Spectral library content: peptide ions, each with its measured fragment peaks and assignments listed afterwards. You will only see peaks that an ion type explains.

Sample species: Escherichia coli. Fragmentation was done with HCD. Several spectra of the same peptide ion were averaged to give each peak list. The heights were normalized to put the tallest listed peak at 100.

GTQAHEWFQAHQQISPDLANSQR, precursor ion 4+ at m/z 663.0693
101.071 34 imm(Q)
102.055 15 imm(E)
110.071 92 imm(H)
120.081 89 imm(F)
141.066 12 b(2)-H2O
157.134 20 int. LA-CO
158.093 15 y(1)-NH3
159.077 15 b(2)
159.092 13 imm(W)
173.129 27 int. IS-CO
175.119 100 y(1)
185.092 19 int. SP
185.129 13 int. LA
186.088 12 int. AN
201.124 34 int. IS
213.087 40 int. PD
269.126 16 b(3)-H2O
287.136 13 b(3)
326.172 15 int. PDL
390.210 22 y(3)
487.226 14 y(4)-NH3
495.234 14 b(5)
504.253 63 y(4)
575.291 65 y(5)
624.278 21 b(6)
647.297 15 b(11)++
688.378 29 y(6)
711.325 24 b(12)++
775.352 34 b(13)++
803.405 21 y(7)
810.365 13 b(7)
900.455 30 y(8)
1156.526 17 b(10)
Posterior probability: 0.99

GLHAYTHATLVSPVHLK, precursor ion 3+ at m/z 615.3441
110.071 95 imm(H)
129.102 51 y(1)-H2O
130.086 23 y(1)-NH3
136.075 96 imm(Y)
143.117 22 a(2)
147.113 55 y(1)
171.112 20 b(2)
260.196 26 y(2)
308.171 17 b(3)
390.692 23 b(7)++
397.253 18 y(3)
426.211 15 b(8)++
467.730 25 b(9)-H2O++
476.733 31 b(9)++
593.379 18 y(5)
680.407 28 y(6)
779.479 24 y(7)
892.560 13 y(8)
952.456 100 b(9)
993.613 20 y(9)
Posterior probability: 0.99

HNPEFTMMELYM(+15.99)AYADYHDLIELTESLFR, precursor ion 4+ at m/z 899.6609
252.111 58 b(2)
261.092 29 int. ME
311.108 15 int. YM(+15.99)
322.190 20 y(2)
420.181 14 b(7)-H2O++
435.274 12 y(3)
478.207 14 b(4)
494.707 15 b(8)++
522.308 45 y(4)
559.229 26 b(9)++
615.770 16 b(10)++
625.275 22 b(5)
651.351 42 y(5)
708.312 31 b(6)-H2O
726.323 31 b(6)
736.894 17 y(12)++
752.398 86 y(6)
818.426 19 y(13)++
839.357 21 b(7)-H2O
857.365 85 b(7)
865.485 56 y(7)
911.461 24 y(15)++
988.406 30 b(8)
992.995 40 y(16)++
994.524 100 y(8)
1028.514 56 y(17)++
1070.030 20 y(18)-CH4SO++
1102.032 29 y(18)++
1102.535 44 y(18)++ 13C
1107.613 49 y(9)
1117.446 98 b(9)
1151.566 22 y(19)-CH4SO++
1183.566 28 y(19)++
1220.696 34 y(10)
1230.536 53 b(10)
1335.725 54 y(11)
1472.781 36 y(12)
1635.846 17 y(13)
1750.873 14 y(14)
Posterior probability: 0.99

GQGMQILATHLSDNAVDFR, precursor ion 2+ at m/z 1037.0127
175.119 18 y(1)
242.150 4 int. QI
243.109 17 b(3)
322.187 100 y(2)
374.149 6 b(4)
437.214 8 y(3)
485.181 5 b(5)-NH3
502.209 7 b(5)
587.295 7 a(6)
615.293 11 b(6)
721.363 26 y(6)
728.375 5 b(7)
836.389 6 y(7)
923.421 27 y(8)
1019.500 8 b(10)-H2O
1028.009 6 prec-H2O++
1028.505 11 prec-NH3++
1150.602 8 b(11)
1173.568 29 y(10)
1274.613 37 y(11)
1345.650 39 y(12)
1458.735 35 y(13)
1571.812 11 y(14)
1751.838 10 b(17)
Posterior probability: 0.99